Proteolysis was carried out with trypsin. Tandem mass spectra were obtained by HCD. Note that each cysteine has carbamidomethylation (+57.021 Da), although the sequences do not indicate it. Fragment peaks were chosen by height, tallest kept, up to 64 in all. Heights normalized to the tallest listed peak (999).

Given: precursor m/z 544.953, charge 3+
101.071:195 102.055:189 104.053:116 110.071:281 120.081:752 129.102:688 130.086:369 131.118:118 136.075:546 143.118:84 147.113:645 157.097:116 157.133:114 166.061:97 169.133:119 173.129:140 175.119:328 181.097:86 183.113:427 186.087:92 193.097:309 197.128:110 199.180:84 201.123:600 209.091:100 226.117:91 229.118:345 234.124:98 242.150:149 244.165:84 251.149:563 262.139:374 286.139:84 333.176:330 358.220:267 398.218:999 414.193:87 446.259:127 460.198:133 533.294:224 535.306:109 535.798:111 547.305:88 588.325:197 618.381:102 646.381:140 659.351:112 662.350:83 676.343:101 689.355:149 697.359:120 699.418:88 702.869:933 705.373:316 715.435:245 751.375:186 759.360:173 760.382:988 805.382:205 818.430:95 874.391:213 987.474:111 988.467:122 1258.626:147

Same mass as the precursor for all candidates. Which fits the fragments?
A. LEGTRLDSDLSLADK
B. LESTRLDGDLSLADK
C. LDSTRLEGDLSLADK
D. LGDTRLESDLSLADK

Best fit: C
How many b and y ions match? 8 for A, 9 for B, 12 for C and 9 for D.

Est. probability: 99%
Fragment assignments: 102.06 (E immonium), 129.10 (y1-H2O), 130.09 (y1-NH3), 147.11 (y1), 201.12 (a2), 229.12 (b2), 262.14 (y2), 286.14 (internal GDL), 333.18 (y3), 446.26 (y4), 533.29 (y5), 646.38 (y6), 659.35 (y12 2+), 702.87 (y13 2+), 751.38 (y14-H2O 2+), 760.38 (y14 2+), 818.43 (y8), 987.47 (b9)